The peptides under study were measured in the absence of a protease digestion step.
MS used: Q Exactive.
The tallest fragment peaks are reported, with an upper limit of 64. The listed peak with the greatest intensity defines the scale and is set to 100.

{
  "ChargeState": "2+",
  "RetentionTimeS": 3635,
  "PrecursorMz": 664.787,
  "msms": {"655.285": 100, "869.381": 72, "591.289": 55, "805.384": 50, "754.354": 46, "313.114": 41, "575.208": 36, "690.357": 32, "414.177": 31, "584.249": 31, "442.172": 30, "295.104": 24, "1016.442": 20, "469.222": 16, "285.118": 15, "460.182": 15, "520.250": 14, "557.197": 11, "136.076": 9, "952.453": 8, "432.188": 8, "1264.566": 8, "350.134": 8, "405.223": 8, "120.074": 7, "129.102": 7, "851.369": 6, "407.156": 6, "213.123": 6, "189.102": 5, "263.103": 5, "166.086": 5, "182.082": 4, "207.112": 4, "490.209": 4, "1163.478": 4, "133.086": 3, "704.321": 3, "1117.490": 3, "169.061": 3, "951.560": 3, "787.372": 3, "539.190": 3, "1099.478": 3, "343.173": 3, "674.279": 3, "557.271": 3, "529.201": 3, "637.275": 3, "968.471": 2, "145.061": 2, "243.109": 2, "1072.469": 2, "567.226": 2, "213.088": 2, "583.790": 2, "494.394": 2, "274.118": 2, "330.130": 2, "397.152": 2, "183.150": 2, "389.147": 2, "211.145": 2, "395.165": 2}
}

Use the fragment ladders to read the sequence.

For the precursor at m/z 664.787 in charge state 2+, the neutral mass is 1327.559 Da.

Beginning at water plus a proton (19.018), read the y ions from the C-terminus:
y1 166.086: +147.068 = F
y3 469.222: +303.136 = a gap that fits M(+15.99) + R (order open)
y4 584.249: +115.027 = D
y5 655.285: +71.036 = A
y6 754.354: +99.069 = V
y7 869.381: +115.027 = D
Beyond the last y ion, up to the whole peptide (MH+): 459.19 = an unresolved gap

With a proton (1.007) as the starting point, the b ladder from the N-terminus reads:
b 169.061: +168.054 = an unresolved gap
b 313.114: +144.053 = a gap that fits G + S (order open)
b 460.182: +147.068 = F
b 575.208: +115.026 = D
b 674.279: +99.071 = V
b 1016.442: +342.163 = a gap that fits R + W (order open)
b 1163.478: +147.036 = M(+15.99)
Delta (MH+ - H2O - last b): 147.08 = F

Between the cleavages of b 1016.442 and y 469.222, by the precursor mass: 156.09 = R

Partial sequence: {168.054}{144.053}FDVADRM[Oxidation]F.

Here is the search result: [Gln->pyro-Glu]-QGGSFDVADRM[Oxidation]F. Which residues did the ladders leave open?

- [Gln->pyro-Glu]-QG: calculated 168.053, observed 168.054
- GS: calculated 144.053, observed 144.053
Total: 1327.550 Da calculated, 1327.559 Da from the precursor.

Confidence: very high
Peak labels: 166.09 y1, 469.22 y3, 584.25 y4, 655.29 y5, 754.35 y6, 869.38 y7, 169.06 b2, 313.11 b4, 460.18 b5, 575.21 b6, 674.28 b7, 1016.44 b10, 1163.48 b11, 405.22 y3-CH4SO, 520.25 y4-CH4SO, 567.23 y4-NH3, 591.29 y5-CH4SO, 637.28 y5-H2O, 690.36 y6-CH4SO, 805.38 y7-CH4SO, 851.37 y7-H2O, 952.45 y8-CH4SO, 295.10 b4-H2O, 442.17 b5-H2O, 557.20 b6-H2O, 1099.48 b11-CH4SO, 285.12 a4, 432.19 a5, 145.06 internal GS, 263.10 internal FD, 343.17 internal ADR, 350.13 internal SFD, 407.16 internal GSFD, 490.21 internal ADRM[Oxidation]